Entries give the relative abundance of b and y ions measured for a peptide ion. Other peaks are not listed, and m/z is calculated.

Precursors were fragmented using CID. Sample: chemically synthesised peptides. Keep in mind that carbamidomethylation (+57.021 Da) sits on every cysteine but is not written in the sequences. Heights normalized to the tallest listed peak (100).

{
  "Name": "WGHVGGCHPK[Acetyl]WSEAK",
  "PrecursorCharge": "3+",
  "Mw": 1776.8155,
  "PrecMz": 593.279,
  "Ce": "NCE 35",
  "peakList": [[218.150, 13, "y2"], [244.108, 1, "b2"], [297.643, 3, "b6++"], [310.656, 1, "y5++"], [347.193, 1, "y3"], [377.658, 3, "b7++"], [381.167, 11, "b3"], [395.708, 2, "y6++"], [434.225, 2, "y4"], [444.235, 26, "y7++"], [446.188, 56, "b8++"], [480.235, 14, "b4"], [512.764, 100, "y8++"], [537.257, 3, "b5"], [579.767, 3, "b10++"], [620.304, 4, "y5"], [621.290, 5, "y10++"], [649.801, 47, "y11++"], [672.806, 3, "b11++"], [699.335, 31, "y12++"], [716.322, 2, "b12++"], [754.309, 3, "b7"], [767.865, 10, "y13++"], [780.844, 45, "b13++"], [790.409, 3, "y6"], [796.375, 12, "y14++"], [816.362, 12, "b14++"], [887.462, 11, "y7"], [891.368, 8, "b8"]]
}

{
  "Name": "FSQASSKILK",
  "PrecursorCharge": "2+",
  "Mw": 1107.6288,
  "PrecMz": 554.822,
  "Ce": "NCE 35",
  "peakList": [[235.108, 9, "b2"], [260.197, 14, "y2"], [338.224, 1, "y6++"], [363.166, 9, "b3"], [373.281, 9, "y3"], [425.227, 2, "b8++"], [434.203, 16, "b4"], [437.771, 42, "y8++"], [481.769, 80, "b9++"], [501.376, 10, "y4"], [521.235, 5, "b5"], [588.408, 17, "y5"], [608.267, 2, "b6"], [675.440, 74, "y6"], [736.362, 6, "b7"], [746.477, 100, "y7"], [849.446, 30, "b8"], [874.536, 32, "y8"], [961.568, 6, "y9"], [962.531, 51, "b9"]]
}

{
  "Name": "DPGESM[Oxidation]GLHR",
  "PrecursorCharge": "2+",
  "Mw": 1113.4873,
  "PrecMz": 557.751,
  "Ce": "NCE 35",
  "peakList": [[312.178, 2, "y2"], [399.151, 2, "b4"], [451.711, 8, "y8++"], [482.283, 2, "y4"], [500.237, 100, "y9++"], [716.351, 5, "y6"], [803.324, 1, "b8"], [902.415, 1, "y8"], [940.383, 2, "b9"]]
}

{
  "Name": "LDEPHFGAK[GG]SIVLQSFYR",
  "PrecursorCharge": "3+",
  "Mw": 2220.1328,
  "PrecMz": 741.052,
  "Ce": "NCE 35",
  "peakList": [[229.118, 7, "b2"], [296.640, 2, "b5++"], [338.182, 10, "y2"], [350.674, 2, "y5++"], [358.161, 9, "b3"], [398.685, 3, "b7++"], [407.216, 2, "y6++"], [455.214, 1, "b4"], [456.751, 3, "y7++"], [485.251, 16, "y3"], [513.293, 3, "y8++"], [555.272, 17, "b9++"], [556.809, 1, "y9++"], [572.283, 49, "y4"], [592.273, 9, "b5"], [598.788, 12, "b10++"], [655.330, 89, "b11++"], [677.878, 8, "y10++"], [700.341, 74, "y5"], [704.865, 59, "b12++"], [713.396, 9, "y11++"], [761.407, 49, "b13++"], [796.362, 6, "b7"], [813.425, 88, "y6"], [815.441, 16, "y13++"], [825.436, 17, "b14++"], [867.400, 28, "b8"], [868.952, 16, "b15++"], [883.970, 14, "y14++"], [912.494, 100, "y7"], [932.497, 37, "y15++"], [942.486, 16, "b16++"], [997.018, 37, "y16++"], [1024.018, 8, "b17++"], [1025.578, 13, "y8"], [1054.532, 9, "y17++"], [1109.537, 7, "b9"], [1112.610, 14, "y9"], [1196.569, 4, "b10"], [1309.654, 4, "b11"], [1408.722, 1, "b12"]]
}

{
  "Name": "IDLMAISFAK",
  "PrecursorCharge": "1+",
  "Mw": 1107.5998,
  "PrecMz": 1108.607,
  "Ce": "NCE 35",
  "peakList": [[342.202, 2, "b3"], [365.218, 5, "y3"], [452.250, 34, "y4"], [473.243, 2, "b4"], [544.280, 23, "b5"], [565.334, 19, "y5"], [636.372, 19, "y6"], [657.364, 7, "b6"], [744.396, 5, "b7"], [767.412, 7, "y7"], [880.496, 100, "y8"], [891.464, 8, "b8"], [962.502, 12, "b9"], [995.523, 8, "y9"]]
}

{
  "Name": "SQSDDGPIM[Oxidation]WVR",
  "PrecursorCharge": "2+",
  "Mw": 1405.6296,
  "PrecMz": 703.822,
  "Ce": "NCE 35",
  "peakList": [[216.098, 18, "b2"], [274.187, 10, "y2"], [303.130, 7, "b3"], [418.157, 11, "b4"], [437.734, 2, "y7++"], [460.267, 58, "y3"], [533.184, 44, "b5"], [590.205, 10, "b6"], [596.277, 35, "y10++"], [607.302, 55, "y4"], [660.306, 4, "y11++"], [687.258, 3, "b7"], [720.386, 2, "y5"], [800.342, 19, "b8"], [817.439, 42, "y6"], [874.460, 100, "y7"], [947.378, 26, "b9"], [989.487, 37, "y8"], [1104.514, 29, "y9"], [1133.457, 9, "b10"], [1191.546, 99, "y10"], [1232.525, 31, "b11"]]
}